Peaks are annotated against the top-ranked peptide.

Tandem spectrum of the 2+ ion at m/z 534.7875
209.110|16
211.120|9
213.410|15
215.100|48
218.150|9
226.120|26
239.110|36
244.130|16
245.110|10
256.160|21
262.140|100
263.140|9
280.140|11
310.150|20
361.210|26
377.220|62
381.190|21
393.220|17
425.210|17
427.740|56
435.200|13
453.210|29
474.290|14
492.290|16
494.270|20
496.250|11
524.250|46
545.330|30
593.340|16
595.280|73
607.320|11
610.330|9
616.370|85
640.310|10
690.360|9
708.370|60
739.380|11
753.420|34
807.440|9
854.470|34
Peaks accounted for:
m/z 262.140: y2
m/z 616.370: y6
m/z 595.280: b6
m/z 377.220: y7^2
m/z 708.370: b7
m/z 427.740: y8^2
m/z 215.100: b2
m/z 524.250: b5
m/z 854.470: y8
m/z 753.420: y7
m/z 545.330: y5
m/z 453.210: b4
m/z 361.210: y3
m/z 381.190: internal THAA
m/z 310.150: internal THA
m/z 244.130: y2-18
m/z 474.290: y4
m/z 435.200: b4-18
m/z 280.140: internal HAA
m/z 496.250: a5
m/z 245.110: y2-17
m/z 690.360: b7-18
m/z 807.440: b8
Suggested sequence: DVTHAALVDK
Reliability: 99%
PTMs: none | Chemical formula: C46H77N13O16 | Calculated mass: 1067.5611 Da | Explained intensity: 75% | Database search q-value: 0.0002 | Protein match: Glycine N-acyltransferase-like protein (Glyatl1, B1H250) | Protein positions: 174-183 | Organism: Rattus norvegicus | Neutral mass: 1067.560 Da | Specificity: one end was not made by the enzyme | Order not shown by the fragments: D1-V2, D9-K10

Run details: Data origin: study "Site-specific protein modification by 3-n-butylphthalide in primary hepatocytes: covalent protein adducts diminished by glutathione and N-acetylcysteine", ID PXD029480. Taxonomy: Rattus norvegicus. Enzyme: trypsin. The mass spectrometer was Q Exactive HF-X.